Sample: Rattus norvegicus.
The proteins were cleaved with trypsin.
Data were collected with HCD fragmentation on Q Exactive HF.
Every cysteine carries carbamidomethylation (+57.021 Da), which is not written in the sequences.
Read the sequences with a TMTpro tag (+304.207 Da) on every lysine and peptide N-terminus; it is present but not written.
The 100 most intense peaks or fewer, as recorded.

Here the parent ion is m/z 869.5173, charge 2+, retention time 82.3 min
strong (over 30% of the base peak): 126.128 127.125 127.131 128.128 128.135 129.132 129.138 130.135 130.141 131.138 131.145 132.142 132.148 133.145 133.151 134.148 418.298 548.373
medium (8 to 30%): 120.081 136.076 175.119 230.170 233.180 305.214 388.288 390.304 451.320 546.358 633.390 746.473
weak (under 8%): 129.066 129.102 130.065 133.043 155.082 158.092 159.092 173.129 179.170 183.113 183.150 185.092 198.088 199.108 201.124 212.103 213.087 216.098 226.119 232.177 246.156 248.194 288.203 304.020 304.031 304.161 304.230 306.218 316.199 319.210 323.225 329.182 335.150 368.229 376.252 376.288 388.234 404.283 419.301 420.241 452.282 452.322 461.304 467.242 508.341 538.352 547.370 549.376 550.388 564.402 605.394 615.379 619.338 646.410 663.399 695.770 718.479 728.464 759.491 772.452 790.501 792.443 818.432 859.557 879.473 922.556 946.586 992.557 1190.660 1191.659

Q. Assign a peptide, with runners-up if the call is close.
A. IQSILSEDPK (confidence 0.99)

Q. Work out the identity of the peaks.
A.
128.135	reporter
129.132	reporter
548.373	y2
129.138	reporter
131.138	reporter
133.151	reporter
128.128	reporter
130.141	reporter
130.135	reporter
134.148	reporter
127.131	reporter
132.148	reporter
133.145	reporter
126.128	reporter
132.142	reporter
131.145	reporter
127.125	reporter
418.298	b1
305.214	tag ion
451.320	y1
390.304	a1
633.390	b3
546.358	b2
746.473	b4
1190.660	b8
859.557	b5
549.376	y2 isotope
728.464	b4-H2O
718.479	a4
615.379	b3-H2O
663.399	y3
879.473	y5
185.092	internal-DP-CO
419.301	b1 isotope
992.557	y6
216.098	internal-QS
605.394	a3
306.218	tag ion isotope
946.586	b6
452.322	y1 isotope
201.124	internal-SI
183.113	internal-SI-H2O
173.129	internal-SI-CO
792.443	y4
329.182	internal-QSI
198.088	internal-QS-H2O
1191.659	b8 isotope
213.087	internal-DP

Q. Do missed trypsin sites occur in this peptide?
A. Missed sites: 0.

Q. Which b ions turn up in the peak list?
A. b1, b2, b3, b4, b5, b6 and b8.

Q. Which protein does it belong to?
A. Serum paraoxonase/arylesterase 1 (Pon1, P55159), residues 307 to 316.

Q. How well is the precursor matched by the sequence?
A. Expected m/z 869.5157; deviation +1.8 ppm.